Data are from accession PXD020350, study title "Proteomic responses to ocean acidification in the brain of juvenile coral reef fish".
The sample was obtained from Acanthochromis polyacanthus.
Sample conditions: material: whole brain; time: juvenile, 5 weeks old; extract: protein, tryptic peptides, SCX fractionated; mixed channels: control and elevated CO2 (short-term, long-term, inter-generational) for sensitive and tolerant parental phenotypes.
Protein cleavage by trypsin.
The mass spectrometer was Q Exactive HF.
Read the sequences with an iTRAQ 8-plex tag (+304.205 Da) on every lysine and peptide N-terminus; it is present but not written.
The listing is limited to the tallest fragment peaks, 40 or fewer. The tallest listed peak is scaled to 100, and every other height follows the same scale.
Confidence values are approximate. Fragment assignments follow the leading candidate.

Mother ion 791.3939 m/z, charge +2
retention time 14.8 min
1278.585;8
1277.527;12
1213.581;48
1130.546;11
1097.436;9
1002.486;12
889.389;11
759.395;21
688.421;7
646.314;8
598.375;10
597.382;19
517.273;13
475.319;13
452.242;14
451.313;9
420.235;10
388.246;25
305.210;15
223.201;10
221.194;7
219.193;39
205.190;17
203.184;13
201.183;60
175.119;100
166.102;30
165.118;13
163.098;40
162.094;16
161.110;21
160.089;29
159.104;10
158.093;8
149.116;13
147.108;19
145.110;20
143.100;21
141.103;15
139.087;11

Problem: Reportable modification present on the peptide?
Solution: Yes, record oxidation on M1.

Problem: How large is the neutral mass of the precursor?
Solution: It comes to 1580.773 Da, via (m/z − 1.00728) × 2.

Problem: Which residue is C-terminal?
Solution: R = arginine.

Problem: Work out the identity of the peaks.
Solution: y(1) +R at 175.119 | y(4) +NLD at 517.273 | y(5) +E at 646.314 | y(7) +NE at 889.389 | y(8) +L at 1002.486 | y(9) +Q at 1130.546 | b(1) +M(+15.99) at 452.242 | y(1)-NH3 at 158.093 | p-CH4SO++ at 759.395 | tag ion at 305.210

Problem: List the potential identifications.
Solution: M(+15.99)QLNEENLDR [99%]

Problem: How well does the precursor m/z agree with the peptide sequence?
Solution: Theory gives m/z 791.3958; the error is then -2.5 ppm.

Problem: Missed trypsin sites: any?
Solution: There are none.

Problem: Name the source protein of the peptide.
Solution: Tropomyosin alpha-4 chain-like (A0A3Q1G1W7), residues 83 to 92; number of other genes with the same peptide: 1.